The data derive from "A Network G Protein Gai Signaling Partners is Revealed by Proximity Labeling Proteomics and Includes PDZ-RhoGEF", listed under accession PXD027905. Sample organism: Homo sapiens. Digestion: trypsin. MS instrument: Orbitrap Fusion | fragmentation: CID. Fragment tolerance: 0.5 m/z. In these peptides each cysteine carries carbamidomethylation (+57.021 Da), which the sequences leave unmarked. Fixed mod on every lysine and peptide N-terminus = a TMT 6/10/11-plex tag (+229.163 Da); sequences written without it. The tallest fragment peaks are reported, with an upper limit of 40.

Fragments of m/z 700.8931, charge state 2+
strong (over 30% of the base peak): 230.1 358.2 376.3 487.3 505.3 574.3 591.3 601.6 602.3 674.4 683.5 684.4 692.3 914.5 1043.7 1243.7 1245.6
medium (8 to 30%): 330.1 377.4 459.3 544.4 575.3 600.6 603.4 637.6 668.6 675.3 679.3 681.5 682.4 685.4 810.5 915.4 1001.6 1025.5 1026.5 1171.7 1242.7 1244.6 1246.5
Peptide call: QESQPPEK
Posterior probability: 99%
Calculated monoisotopic mass: 1399.7713 Da
Precursor error: +0.3 ppm
Cleavages seen: 6 of 7
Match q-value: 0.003
Protein match: Centrosomal protein of 170 kDa (CEP170, Q5SW79)
Residues: 783-790
Assignments: a1 (330.1), b1 (358.2), y1 (376.3), y1 iso1 (377.4), a2 (459.3), b2 (487.3), y2 (505.3), b3 (574.3), b3 iso1 (575.3), y3 (602.3), y3 iso1 (603.4), y4-H2O (681.5), b4-H2O (684.4), b4-H2O iso1 (685.4), p-H2O++ (692.3), y5-NH3 (810.5), y6 (914.5), y6 iso1 (915.4), b7 (1025.5), y7 (1043.7)